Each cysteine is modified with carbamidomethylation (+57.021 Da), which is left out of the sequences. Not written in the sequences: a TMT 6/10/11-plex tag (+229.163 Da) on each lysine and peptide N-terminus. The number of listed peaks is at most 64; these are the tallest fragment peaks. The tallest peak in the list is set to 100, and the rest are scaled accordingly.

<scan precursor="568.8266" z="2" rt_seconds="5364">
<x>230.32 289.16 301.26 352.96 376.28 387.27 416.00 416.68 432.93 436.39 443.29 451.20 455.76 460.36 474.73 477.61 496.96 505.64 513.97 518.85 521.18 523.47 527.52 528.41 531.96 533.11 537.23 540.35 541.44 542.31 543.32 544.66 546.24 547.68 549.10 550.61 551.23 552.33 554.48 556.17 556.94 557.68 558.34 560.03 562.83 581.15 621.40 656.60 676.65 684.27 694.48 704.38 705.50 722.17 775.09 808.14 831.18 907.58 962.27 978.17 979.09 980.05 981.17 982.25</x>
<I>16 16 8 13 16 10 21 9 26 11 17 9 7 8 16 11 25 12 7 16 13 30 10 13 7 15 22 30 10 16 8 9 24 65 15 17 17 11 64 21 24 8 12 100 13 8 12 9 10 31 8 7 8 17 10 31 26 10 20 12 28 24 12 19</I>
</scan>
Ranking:
#1 VNIQFMR (confidence 98%)
Formula: C48[13C]4H86N13[15N]O12S; Mass error: +1.0 ppm; Protein: Rab11 family-interacting protein 2 (RAB11FIP2, Q7L804); Precursor neutral mass: 1135.639 Da; Residues whose order the peaks leave open: N2-I3
Explained peaks: 556.17 -> b3, 560.03 -> prec-H2O^2, 581.15 -> y4, 684.27 -> b4, 808.14 -> y6, 831.18 -> b5, 962.27 -> b6

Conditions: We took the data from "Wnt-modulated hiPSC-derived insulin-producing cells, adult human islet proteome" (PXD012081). Species sampled: Homo sapiens. Sample details: run type: fraction series; material: hiPSC-derived pancreatic endocrine cells and adult pancreatic islets (mixed in TMT pool); extract: basic pH reversed-phase peptide fraction. Proteins were proteolysed with trypsin. The spectra come from Orbitrap Fusion, and fragmentation was by CID. The fragment scans are low resolution (about ±0.5 m/z).